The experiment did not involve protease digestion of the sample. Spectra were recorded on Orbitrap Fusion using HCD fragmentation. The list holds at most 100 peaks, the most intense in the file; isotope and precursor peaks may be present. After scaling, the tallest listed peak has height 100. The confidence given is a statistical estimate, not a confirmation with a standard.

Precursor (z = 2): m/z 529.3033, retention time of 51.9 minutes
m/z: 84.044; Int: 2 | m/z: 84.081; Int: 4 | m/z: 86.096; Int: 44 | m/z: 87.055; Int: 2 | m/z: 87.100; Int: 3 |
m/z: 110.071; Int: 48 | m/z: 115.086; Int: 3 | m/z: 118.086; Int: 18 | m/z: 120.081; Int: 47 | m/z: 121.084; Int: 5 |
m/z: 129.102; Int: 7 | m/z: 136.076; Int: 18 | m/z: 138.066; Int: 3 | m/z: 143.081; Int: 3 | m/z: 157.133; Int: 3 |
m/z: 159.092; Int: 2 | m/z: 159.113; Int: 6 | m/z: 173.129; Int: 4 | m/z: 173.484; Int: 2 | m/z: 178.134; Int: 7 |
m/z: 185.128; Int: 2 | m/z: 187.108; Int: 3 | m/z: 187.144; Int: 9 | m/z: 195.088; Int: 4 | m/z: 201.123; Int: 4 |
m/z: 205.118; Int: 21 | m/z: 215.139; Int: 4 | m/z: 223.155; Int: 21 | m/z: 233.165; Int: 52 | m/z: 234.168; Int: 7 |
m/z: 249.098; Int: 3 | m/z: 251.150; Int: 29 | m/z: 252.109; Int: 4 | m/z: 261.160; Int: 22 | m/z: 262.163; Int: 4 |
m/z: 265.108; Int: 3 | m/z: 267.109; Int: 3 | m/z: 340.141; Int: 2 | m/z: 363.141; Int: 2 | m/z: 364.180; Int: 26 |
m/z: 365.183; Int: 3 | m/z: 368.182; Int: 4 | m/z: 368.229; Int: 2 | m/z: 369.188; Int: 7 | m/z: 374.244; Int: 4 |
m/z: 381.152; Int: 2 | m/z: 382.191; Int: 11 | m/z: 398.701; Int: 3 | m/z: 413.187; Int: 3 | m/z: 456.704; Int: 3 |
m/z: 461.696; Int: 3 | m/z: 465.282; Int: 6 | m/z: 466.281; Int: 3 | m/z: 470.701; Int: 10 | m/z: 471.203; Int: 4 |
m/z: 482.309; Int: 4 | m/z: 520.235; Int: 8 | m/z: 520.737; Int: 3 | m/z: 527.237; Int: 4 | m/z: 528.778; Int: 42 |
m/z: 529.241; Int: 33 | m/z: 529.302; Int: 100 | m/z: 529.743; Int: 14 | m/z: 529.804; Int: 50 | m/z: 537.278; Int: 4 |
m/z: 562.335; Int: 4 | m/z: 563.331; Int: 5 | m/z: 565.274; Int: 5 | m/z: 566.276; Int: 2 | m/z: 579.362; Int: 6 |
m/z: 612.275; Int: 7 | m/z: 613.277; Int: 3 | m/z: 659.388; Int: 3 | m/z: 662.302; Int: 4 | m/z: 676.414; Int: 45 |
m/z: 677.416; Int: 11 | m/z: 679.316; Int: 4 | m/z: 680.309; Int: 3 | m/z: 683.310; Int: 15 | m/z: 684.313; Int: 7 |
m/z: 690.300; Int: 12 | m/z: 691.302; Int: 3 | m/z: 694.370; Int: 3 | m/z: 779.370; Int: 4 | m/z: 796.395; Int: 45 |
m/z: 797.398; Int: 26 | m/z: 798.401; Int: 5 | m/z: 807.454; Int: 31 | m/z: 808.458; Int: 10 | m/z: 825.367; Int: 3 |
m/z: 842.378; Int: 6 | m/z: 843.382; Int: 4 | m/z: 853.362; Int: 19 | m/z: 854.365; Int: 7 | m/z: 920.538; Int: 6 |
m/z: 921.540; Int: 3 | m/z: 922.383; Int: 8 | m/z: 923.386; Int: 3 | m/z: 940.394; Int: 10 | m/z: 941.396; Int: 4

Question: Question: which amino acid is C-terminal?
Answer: Leucine or isoleucine (L/I).

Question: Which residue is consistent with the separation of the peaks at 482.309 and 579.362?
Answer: That is a gap of 97.053, so it matches proline (P) (residue mass 97.053).

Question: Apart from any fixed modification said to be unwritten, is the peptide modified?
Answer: Negative.

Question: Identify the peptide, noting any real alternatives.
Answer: HLMPPPPRL
Reliability: confident, 99%

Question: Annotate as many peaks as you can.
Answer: imm(L/I) 86.10 | imm(L/I) isotope 87.10 | imm(H) 110.07 | a2 223.16 | b2 251.15 | b3-H2O 364.18 | b3-H2O isotope 365.18 | y3-NH3 368.23 | b3 382.19 | y4-NH3 465.28 | y4 482.31 | precursor++ 529.30 | precursor++ isotope 529.80 | y5-NH3 562.34 | y5 579.36 | y6-NH3 659.39 | y6 676.41 | y6 isotope 677.42 | y7 807.45 | y7 isotope 808.46 | y8 920.54 | y8 isotope 921.54
Likely interfering peptide: FILANEHNV, 2+, precursor 528.78. Ions: y1 118.09 | b2 261.16 | y3 369.19 | b3 374.24 | y5 612.28 | y6 683.31 | y7 796.40